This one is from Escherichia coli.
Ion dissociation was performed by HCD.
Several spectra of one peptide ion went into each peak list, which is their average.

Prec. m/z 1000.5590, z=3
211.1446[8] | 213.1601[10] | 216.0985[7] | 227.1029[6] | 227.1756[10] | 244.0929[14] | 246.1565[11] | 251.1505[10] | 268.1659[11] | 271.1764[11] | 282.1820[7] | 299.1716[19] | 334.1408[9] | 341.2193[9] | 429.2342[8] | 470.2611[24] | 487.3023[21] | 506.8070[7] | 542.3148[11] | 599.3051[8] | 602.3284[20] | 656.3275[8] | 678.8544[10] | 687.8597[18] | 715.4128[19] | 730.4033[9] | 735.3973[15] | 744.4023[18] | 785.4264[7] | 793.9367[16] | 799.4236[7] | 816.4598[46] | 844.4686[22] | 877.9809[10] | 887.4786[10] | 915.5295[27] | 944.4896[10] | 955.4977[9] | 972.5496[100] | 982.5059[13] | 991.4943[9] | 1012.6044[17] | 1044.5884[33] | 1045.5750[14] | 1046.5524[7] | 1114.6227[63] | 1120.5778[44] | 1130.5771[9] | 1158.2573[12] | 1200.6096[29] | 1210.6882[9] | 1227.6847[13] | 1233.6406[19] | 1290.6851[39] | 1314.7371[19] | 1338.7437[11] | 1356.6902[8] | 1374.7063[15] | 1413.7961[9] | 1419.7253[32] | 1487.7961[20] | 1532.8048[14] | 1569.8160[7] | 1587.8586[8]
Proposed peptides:
1) VLSEITSSLNKDSLVVSIAAGVTLDQLAR (confident, 99%)
Chemical formula: C130H227N35O45
Calculated mass: 2998.6550 Da
Matched intensity: 55%
Bonds covered: 16 of 28
Species: Escherichia coli
Residues the ladder does not order: V1-L2, S3-E4, T6-S7, S8-S13, S17-I18, Q26-L27, A28-R29
Peak assignments:
211.1446[8] n/a | 213.1601[10] b2 | 216.0985[7] DQ-CO internal | 227.1029[6] n/a | 227.1756[10] n/a | 244.0929[14] DQ internal | 246.1565[11] y2 | 251.1505[10] n/a | 268.1659[11] n/a | 271.1764[11] n/a | 282.1820[7] b3-H2O | 299.1716[19] AAGV internal | 334.1408[9] n/a | 341.2193[9] n/a | 429.2342[8] b4 | 470.2611[24] LDQL internal | 487.3023[21] y4 | 506.8070[7] n/a | 542.3148[11] b5 | 599.3051[8] n/a | 602.3284[20] y5 | 656.3275[8] n/a | 678.8544[10] b13-H2O^2+ | 687.8597[18] b13^2+ | 715.4128[19] y6 | 730.4033[9] b7 | 735.3973[15] b14-H2O^2+ | 744.4023[18] b14^2+ | 785.4264[7] b15-NH3^2+ | 793.9367[16] b15^2+ | 799.4236[7] b8-H2O | 816.4598[46] y7 | 844.4686[22] n/a | 877.9809[10] b17-H2O^2+ | 887.4786[10] n/a | 915.5295[27] y8 | 944.4896[10] n/a | 955.4977[9] n/a | 972.5496[100] y9 | 982.5059[13] n/a | 991.4943[9] n/a | 1012.6044[17] n/a | 1044.5884[33] n/a | 1045.5750[14] n/a | 1046.5524[7] n/a | 1114.6227[63] y11 | 1120.5778[44] n/a | 1130.5771[9] n/a | 1158.2573[12] n/a | 1200.6096[29] n/a | 1210.6882[9] y12-NH3 | 1227.6847[13] n/a | 1233.6406[19] n/a | 1290.6851[39] n/a | 1314.7371[19] y13 | 1338.7437[11] n/a | 1356.6902[8] b13-H2O | 1374.7063[15] b13 | 1413.7961[9] y14 | 1419.7253[32] n/a | 1487.7961[20] b14 | 1532.8048[14] n/a | 1569.8160[7] n/a | 1587.8586[8] n/a